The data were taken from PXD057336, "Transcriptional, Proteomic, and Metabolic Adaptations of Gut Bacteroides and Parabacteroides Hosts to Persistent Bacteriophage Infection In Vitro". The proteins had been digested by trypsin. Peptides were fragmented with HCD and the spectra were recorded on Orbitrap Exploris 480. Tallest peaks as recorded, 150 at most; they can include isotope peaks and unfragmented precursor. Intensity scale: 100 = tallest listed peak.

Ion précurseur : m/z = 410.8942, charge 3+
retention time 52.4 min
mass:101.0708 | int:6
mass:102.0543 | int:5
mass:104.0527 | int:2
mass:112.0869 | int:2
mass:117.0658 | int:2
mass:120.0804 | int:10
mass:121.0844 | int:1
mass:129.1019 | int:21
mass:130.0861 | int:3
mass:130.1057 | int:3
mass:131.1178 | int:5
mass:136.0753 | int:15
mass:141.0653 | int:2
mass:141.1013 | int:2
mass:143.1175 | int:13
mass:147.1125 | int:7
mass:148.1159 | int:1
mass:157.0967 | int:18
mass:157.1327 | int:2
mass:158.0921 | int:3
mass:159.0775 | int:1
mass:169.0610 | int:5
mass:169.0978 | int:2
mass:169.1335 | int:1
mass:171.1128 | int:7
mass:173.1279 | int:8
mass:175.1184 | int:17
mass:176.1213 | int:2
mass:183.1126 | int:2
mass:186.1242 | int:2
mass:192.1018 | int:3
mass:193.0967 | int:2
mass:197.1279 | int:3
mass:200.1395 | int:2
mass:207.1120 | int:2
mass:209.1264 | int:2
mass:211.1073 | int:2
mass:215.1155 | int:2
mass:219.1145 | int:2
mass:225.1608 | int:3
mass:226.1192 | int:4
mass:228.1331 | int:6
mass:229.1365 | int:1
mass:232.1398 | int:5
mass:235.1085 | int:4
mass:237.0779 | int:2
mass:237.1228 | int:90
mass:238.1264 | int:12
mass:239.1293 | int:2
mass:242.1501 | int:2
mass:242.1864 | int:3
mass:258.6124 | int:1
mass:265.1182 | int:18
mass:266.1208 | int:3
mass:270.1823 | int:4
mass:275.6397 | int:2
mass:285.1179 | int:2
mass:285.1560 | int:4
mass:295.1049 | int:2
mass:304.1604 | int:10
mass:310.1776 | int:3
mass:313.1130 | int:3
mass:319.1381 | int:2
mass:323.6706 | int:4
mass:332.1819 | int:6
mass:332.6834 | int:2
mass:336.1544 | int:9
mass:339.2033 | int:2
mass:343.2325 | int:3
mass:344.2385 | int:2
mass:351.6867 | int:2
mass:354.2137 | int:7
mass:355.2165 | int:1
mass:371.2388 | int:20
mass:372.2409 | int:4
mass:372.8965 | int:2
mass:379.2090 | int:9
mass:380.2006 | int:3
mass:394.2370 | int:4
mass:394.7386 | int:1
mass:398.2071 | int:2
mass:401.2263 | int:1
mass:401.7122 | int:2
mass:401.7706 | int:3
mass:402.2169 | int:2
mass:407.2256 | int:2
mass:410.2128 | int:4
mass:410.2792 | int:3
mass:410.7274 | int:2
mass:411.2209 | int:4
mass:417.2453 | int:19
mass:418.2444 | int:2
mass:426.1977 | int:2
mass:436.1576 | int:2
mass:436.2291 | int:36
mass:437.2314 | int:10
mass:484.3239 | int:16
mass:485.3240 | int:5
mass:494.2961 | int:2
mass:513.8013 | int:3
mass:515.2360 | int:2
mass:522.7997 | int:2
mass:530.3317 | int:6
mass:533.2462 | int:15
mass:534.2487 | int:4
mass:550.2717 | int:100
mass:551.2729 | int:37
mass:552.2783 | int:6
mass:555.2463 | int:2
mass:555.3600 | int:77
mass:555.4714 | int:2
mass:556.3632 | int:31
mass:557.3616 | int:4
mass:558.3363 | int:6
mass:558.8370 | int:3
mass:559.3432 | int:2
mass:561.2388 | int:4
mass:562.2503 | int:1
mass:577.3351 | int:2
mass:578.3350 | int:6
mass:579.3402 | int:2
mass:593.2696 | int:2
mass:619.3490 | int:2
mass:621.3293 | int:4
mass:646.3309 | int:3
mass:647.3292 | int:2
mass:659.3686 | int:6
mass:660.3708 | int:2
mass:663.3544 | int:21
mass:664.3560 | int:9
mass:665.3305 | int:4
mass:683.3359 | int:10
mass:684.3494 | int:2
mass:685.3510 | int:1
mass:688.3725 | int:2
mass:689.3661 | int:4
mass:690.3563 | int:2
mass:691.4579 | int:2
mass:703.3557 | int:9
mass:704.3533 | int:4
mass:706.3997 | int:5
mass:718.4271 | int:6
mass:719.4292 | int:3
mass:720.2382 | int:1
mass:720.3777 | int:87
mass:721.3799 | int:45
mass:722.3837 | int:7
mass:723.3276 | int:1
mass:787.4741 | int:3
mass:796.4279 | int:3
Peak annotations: a1+ 102.0543, Imm-R-NH3 112.0869, y1-NH3+ 158.0921, a2+ 159.0775, b2-H2O+ 169.0610, y1+ 175.1184, y1+ 13C 176.1213, y3++ 209.1264, y2+ 304.1604, b4-H2O+ 313.1130, y6++ 394.2370, y6++ 13C 394.7386, y3+ 417.2453, y3+ 13C 418.2444, b5-H2O+ 426.1977, y8++ 494.2961, y9-H2O++ 513.8013, y9++ 522.7997, y4+ 530.3317, y5+ 659.3686, y5+ 13C 660.3708, b7-H2O+ 683.3359, y6+ 787.4741, b8-H2O+ 796.4279
Candidate: EGGSIKEILER
ID confidence: probable
Modified residues: none | Mass error: -0.6 ppm | Matched intensity: 10% | Bonds covered: 8 of 10 | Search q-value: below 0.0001
Likely also present: VGINGFGR (2+), giving b2+ 157.0967, y2+ 232.1398, b3+ 270.1823, y3+ 379.2090, y4+ 436.2291, y5+ 550.2717, y6+ 663.3544, y7+ 720.3777